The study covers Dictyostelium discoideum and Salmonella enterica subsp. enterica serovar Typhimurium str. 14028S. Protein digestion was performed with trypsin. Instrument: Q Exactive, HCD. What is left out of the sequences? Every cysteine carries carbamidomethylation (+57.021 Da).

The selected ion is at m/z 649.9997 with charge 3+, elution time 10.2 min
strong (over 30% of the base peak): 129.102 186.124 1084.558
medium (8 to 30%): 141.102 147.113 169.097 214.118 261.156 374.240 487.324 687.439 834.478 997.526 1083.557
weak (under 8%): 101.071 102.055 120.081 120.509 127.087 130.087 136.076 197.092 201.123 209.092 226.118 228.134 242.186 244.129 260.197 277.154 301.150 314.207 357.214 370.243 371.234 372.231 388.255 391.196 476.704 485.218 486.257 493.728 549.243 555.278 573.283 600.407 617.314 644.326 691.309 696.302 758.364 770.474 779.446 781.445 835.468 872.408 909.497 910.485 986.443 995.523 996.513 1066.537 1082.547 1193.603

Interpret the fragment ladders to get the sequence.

The precursor at m/z 649.9997, charge 3+, has a neutral mass of 1946.977 Da.

The y ladder begins at 19.018 (water plus a proton) and is read from the C-terminus:
y1 147.113: +128.095 = K
y2 261.156: +114.043 = N
y3 374.240: +113.084 = L/I
y4 487.324: +113.084 = L/I
y5 600.407: +113.083 = L/I
y6 687.439: +87.032 = S
y7 834.478: +147.039 = M(+15.99)
The last y ion falls 1113.51 short of MH+, which corresponds to residues not identified by this step

b series from the N-terminal end, starting value H+ (1.007):
b2 242.186: +241.179 = a mass that would fit K + L/I
b3 357.214: +115.028 = D
b4 486.257: +129.043 = E
b5 573.283: +87.026 = S
b6 644.326: +71.043 = A
b7 758.364: +114.038 = N
b8 872.408: +114.044 = N
b9 986.443: +114.035 = N

From b 986.443, y 834.478 and the neutral mass: 128.07 = Q

Partial sequence: [241.179]DESANNNQM[Oxidation]SLLLNK. Mass does not tell L from I, so L stands for either.

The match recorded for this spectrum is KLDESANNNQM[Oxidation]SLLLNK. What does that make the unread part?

241.179 = KL (calculated 241.179)
The peptide's calculated mass is 1946.973 Da.

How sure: firm
Fragment matches:
  147.11 y(1) +K
  261.16 y(2) +N
  374.24 y(3) +L
  487.32 y(4) +L
  600.41 y(5) +L
  687.44 y(6) +S
  834.48 y(7) +M[Oxidation]
  242.19 b(2) +KL
  357.21 b(3) +D
  486.26 b(4) +E
  573.28 b(5) +S
  644.33 b(6) +A
  758.36 b(7) +N
  872.41 b(8) +N
  986.44 b(9) +N
  493.73 b(9)²⁺
  129.10 y(1)-H2O
  130.09 y(1)-NH3
  244.13 y(2)-NH3
  770.47 y(7)-CH4SO
  555.28 b(5)-H2O
  485.22 b(9)-NH3²⁺
  549.24 b(10)-NH3²⁺
  314.21 int(SLL)
  101.07 imm. Q
  102.06 imm. E